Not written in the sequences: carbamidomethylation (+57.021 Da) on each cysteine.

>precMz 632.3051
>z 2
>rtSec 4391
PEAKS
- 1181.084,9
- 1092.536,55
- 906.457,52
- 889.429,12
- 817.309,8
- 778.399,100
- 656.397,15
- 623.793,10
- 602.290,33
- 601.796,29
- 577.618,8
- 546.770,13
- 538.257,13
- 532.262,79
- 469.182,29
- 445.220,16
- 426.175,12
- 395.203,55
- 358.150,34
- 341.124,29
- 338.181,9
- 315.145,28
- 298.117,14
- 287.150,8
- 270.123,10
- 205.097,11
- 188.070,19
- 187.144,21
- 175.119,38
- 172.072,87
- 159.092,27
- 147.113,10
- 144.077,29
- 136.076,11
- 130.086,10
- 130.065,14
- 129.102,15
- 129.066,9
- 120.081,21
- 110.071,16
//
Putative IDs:
* (+43.01)-QWQFVHGYR (0.80)
Precursor neutral mass: 1262.596 Da
Interpreted peaks:
m/z 110.071: imm(H)
m/z 120.081: imm(F)
m/z 136.076: imm(Y)
m/z 144.077: a1
m/z 159.092: imm(W)
m/z 172.072: b1
m/z 175.119: y1
m/z 287.150: int WQ-CO
m/z 315.145: int WQ
m/z 338.181: y2
m/z 341.124: b2-NH3
m/z 358.150: b2
m/z 395.203: y3
m/z 445.220: y7-NH3^2+
m/z 469.182: b3-NH3
m/z 532.262: y4
m/z 538.257: y8-NH3^2+
m/z 546.770: y8^2+
m/z 623.793: prec-NH3^2+
m/z 778.399: y6
m/z 889.429: y7-NH3
m/z 906.457: y7
m/z 1092.536: y8

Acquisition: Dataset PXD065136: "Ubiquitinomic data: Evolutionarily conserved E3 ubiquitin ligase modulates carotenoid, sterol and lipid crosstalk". Sampled organism(s): Phaffia rhodozyma. Recorded for this sample: strain: CBS 6938; material: cells; time: 12 h culture; extract: K-ε-GG ubiquitin remnant peptide enrichment. Digested with trypsin. Precursors were fragmented using HCD; instrument: Q Exactive HF-X.